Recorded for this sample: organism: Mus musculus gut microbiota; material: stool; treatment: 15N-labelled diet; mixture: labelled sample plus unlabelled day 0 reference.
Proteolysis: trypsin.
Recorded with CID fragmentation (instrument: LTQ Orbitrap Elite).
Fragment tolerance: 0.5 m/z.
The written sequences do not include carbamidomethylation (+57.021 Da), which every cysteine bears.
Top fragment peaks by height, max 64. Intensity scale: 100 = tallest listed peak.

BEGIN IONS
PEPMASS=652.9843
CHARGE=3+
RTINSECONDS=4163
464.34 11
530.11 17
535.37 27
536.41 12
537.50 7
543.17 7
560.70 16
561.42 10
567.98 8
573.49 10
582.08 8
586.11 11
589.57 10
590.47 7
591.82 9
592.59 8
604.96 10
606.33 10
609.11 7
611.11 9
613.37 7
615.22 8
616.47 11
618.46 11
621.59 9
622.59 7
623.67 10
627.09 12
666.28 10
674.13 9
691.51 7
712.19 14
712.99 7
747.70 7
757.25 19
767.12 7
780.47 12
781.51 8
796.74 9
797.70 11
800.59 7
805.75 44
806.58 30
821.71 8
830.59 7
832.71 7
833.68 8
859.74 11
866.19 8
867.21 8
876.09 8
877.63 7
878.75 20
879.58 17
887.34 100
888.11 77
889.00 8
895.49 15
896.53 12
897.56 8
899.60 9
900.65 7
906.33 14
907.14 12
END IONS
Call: ALYPHMSVYDNMAFGLK
Certainty: 99%
Molecular formula: C90H133N21O24S2
Calculated monoisotopic mass: 1955.9274 Da
Measured neutral mass: 1955.931 Da
Specificity: one end was not made by the enzyme
Order not shown by the fragments: A1-L2, P4-S7, F14-K17
Peak identities:
y4	464.34
y9++	530.11
y5	535.37
y5 isotope	536.41
b10++	589.57
y6	666.28
b12++	712.19
y7	780.47
b7	800.59
y14++	805.75
y15++	887.34
y8	895.49
b8	899.60